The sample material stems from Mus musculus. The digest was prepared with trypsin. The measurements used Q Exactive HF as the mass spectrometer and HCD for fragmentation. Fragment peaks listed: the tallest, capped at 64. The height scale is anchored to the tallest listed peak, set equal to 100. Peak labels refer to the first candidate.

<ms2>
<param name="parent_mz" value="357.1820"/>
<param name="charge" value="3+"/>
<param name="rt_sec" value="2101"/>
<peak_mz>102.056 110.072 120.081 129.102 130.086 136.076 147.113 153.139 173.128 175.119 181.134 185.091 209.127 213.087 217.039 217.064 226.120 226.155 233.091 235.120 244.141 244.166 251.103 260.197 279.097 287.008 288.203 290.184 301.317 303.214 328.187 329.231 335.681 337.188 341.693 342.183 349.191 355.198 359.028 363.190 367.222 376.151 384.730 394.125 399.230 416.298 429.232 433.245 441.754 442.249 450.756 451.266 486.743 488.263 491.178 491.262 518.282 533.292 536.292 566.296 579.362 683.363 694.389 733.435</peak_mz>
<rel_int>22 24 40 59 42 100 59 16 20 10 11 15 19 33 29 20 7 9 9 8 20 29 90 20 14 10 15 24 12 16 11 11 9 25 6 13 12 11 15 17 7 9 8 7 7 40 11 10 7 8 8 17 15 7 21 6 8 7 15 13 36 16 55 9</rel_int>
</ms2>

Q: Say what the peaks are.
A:
147.113	y1 +K
303.214	y2 +R
416.298	y3 +L
579.362	y4 +Y
290.184	y4++
694.389	y5 +D
429.232	y6++ +Y
486.743	y7++ +D
213.087	b2 +PD
376.151	b3 +Y
491.178	b4 +D
129.102	y1-H2O
130.086	y1-NH3
185.091	a2
394.125	int(DYD)
136.076	immonium Y

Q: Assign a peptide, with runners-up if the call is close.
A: PDYDYLRK
Assignment confidence: 99%

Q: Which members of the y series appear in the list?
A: y1, y2, y3, y4, y5, y6 and y7.

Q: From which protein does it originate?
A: Casein kinase I isoform gamma-2 (Csnk1g2, Q8BVP5), residues 303 to 310; it is shared, with other genes numbering 1.